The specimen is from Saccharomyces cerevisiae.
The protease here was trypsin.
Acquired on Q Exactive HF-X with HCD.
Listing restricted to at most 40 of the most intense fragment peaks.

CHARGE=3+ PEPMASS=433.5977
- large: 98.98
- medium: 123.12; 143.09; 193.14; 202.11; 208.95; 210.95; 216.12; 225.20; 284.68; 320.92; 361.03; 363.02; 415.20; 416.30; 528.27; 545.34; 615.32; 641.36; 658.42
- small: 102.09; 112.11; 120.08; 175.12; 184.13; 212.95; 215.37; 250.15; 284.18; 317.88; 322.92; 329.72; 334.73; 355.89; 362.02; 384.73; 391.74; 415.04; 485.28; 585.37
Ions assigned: y3 +LRK (416.30), y4 +E (545.34), y5 +L (658.42), y5^2+ (329.72), b4 (528.27), b5 +L (641.36)
Leading candidate: LERELLELRK (90%)
Elemental formula: C57H103N17O17; Theoretical neutral mass: 1297.7718 Da; Intensity explained: 17%; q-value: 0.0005; Protein: tRNA-splicing endonuclease subunit SEN2 (SEN2, P16658); Location: 145-154; Order not fixed by the main ion series: L1-E4, L8-K10